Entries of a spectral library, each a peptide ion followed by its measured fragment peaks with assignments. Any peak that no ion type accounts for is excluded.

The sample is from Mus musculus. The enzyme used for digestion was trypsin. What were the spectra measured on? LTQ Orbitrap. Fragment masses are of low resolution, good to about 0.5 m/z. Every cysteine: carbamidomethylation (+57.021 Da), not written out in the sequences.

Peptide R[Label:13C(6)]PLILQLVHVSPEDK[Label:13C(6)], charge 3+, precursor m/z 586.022
268.24(194) "y2"
409.24(242) "y7++"
420.83(258) "b7++"
458.67(136) "y8++"
538.74(513) "b9++"
570.44(580) "y10-H2O++"
632.04(461) "b11++"
680.34(293) "y6"
727.57(172) "b6"
744.81(999) "b13++"
797.59(209) "y14++"
817.43(365) "y7"
840.54(346) "b7"
939.61(560) "b8"
Match probability: 99%

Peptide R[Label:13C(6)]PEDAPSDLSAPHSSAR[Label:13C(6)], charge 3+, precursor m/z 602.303
235.19(38) "y2-NH3"
282.13(98) "y5++"
330.79(232) "y6++"
409.64(59) "y8++"
426.33(135) "y4"
437.78(104) "b8++"
457.38(83) "y9-H2O++"
466.24(270) "y9++"
494.33(93) "b9++"
504.13(163) "b4"
528.85(276) "b10-H2O++"
537.78(134) "b10++"
563.34(109) "y5"
573.28(38) "b11++"
575.28(147) "b5"
651.53(175) "y13++"
660.29(999) "y6"
661.29(100) "y6 isotope"
690.45(76) "b13++"
731.39(137) "y7"
759.30(34) "b7"
773.40(32) "y15++"
818.41(260) "y8"
821.86(30) "y16++"
874.32(539) "b8"
875.47(65) "b8 isotope"
987.37(61) "b9"
1056.45(78) "b10-H2O"
1074.63(49) "b10"
1145.52(167) "b11"
1146.50(53) "b11 isotope"
Match probability: 99%

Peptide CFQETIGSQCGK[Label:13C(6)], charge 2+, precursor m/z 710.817
280.24(52) "a2"
308.14(97) "b2"
370.30(96) "y3"
436.29(102) "b3"
480.36(30) "y4-H2O"
498.20(57) "y4"
548.32(101) "b4-NH3 or y10-H2O++"
557.43(31) "y10++"
565.24(136) "b4"
585.38(203) "y5"
642.27(999) "y6"
648.31(93) "b5-H2O"
666.11(102) "b5"
701.84(634) "precursor-H2O++"
755.47(273) "y7"
761.27(333) "b6-H2O"
779.22(152) "b6"
818.45(66) "b7-H2O"
836.51(69) "b7"
856.52(279) "y8"
905.54(42) "b8-H2O"
967.52(51) "y9-H2O"
985.43(246) "y9"
1033.45(44) "b9-H2O"
1051.41(52) "b9"
1095.57(35) "y10-H2O"
1096.46(59) "y10-NH3"
1113.54(167) "y10"
1193.38(29) "b10-H2O"
1211.34(63) "b10"
1268.50(29) "b11"
Match probability: 99%

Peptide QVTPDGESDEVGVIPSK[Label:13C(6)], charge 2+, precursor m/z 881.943
337.21(248) "y3"
450.33(244) "y4"
606.38(87) "y6"
710.42(113) "b7-NH3"
717.89(299) "y14++"
768.43(272) "y15++"
796.54(169) "b8-H2O"
873.09(999) "precursor-H2O++"
1036.59(71) "y10"
1296.61(128) "b13-NH3"
1313.66(140) "b13"
1408.63(96) "b14-H2O"
1426.51(158) "b14"
1434.65(389) "y14"
Match probability: 99%